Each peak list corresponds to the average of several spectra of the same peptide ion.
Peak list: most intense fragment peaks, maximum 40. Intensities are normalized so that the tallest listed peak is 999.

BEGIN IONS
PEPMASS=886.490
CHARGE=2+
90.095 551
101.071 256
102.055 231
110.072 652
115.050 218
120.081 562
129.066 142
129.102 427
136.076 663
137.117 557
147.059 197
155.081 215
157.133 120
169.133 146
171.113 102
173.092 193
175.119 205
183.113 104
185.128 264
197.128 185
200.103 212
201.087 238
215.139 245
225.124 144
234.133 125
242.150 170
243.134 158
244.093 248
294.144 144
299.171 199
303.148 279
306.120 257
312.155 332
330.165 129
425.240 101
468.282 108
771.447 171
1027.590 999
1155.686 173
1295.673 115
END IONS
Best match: EISLM[Carbamyl]KPGSLLINASR - 0.90
Mods: carbamylation on M5 | Calculated monoisotopic mass: 1770.9662 Da | Explained intensity: 29% | Source protein: D-3-phosphoglycerate dehydrogenase (serA, P0A9T0) | Protein positions: 225-240 | Species: Escherichia coli
Explained peaks: 102.055 is a1; 175.119 is y1; 215.139 is a2; 225.124 is b2-H2O; 243.134 is b2; 299.171 is INA internal; 312.155 is b3-H2O; 330.165 is b3; 425.240 is b4-H2O; 468.282 is PGSLL internal; 1027.590 is y10; 1155.686 is y11

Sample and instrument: Material from Escherichia coli was analysed. Dissociation method: HCD.